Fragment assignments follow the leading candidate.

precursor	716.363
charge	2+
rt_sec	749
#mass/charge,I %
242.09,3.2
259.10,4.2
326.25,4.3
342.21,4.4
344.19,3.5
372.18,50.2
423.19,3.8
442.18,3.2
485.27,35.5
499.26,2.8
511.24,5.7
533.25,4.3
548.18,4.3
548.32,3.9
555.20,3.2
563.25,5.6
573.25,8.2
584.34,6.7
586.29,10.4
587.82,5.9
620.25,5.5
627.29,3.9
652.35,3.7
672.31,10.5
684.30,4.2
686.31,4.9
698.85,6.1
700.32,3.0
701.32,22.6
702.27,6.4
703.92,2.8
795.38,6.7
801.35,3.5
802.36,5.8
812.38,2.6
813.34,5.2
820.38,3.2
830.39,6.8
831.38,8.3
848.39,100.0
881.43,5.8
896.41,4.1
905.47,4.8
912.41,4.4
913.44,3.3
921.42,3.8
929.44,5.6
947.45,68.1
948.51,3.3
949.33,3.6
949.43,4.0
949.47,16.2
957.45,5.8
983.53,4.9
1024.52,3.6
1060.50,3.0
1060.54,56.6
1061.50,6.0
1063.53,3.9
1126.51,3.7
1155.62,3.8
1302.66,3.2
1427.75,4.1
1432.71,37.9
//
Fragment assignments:
499.26 y(4)
586.29 y(5)
701.32 y(6)
848.39 y(7)
947.45 y(8)
1060.54 y(9)
1302.66 y(11)
372.18 b(3)
485.27 b(4)
584.34 b(5)
684.30 y(6)-NH3
830.39 y(7)-H2O
831.38 y(7)-NH3
929.44 y(8)-H2O
1155.62 y(10)-H2O
Assignment: (+42.01)-SELIVFDSNHTK, 99%
PTMs: acetylation on the N-terminus
Chemical formula: C63H98N16O22
Intensity explained: 59%
Bond coverage: 7 of 11
Neutral mass: 1430.711 Da

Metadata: enzyme=trypsin.